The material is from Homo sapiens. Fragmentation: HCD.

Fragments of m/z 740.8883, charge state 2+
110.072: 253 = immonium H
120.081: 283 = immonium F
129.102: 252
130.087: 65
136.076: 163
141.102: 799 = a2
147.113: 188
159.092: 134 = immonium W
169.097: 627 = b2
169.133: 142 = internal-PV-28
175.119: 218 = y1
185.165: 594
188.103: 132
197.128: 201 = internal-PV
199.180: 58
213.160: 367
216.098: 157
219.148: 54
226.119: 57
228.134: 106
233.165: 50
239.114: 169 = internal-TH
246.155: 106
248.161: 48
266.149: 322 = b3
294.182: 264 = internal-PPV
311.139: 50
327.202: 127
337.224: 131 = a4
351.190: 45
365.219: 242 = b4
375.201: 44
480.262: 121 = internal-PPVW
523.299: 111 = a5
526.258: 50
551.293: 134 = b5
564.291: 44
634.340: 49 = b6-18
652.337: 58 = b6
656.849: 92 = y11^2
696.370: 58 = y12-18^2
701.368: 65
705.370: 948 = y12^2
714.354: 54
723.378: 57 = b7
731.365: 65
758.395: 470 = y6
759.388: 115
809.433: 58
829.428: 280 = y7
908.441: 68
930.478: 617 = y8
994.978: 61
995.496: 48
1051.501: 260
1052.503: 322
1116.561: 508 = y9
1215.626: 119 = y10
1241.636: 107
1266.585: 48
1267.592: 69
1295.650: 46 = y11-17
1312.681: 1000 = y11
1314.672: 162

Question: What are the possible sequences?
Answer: APPVWTAPTFTHR (prob. 0.99)

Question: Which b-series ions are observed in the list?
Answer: b2, b3, b4, b5, b6 and b7.

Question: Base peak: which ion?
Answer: m/z 1312.681 is assigned as y11, that is, the last 11 residues (PVWTAPTFTHR), charge 1+.

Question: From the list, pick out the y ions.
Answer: y1, y6, y7, y8, y9, y10, y11 and y12.

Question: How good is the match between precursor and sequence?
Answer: Referenced to the computed m/z of 740.8884, the error is -0.2 ppm.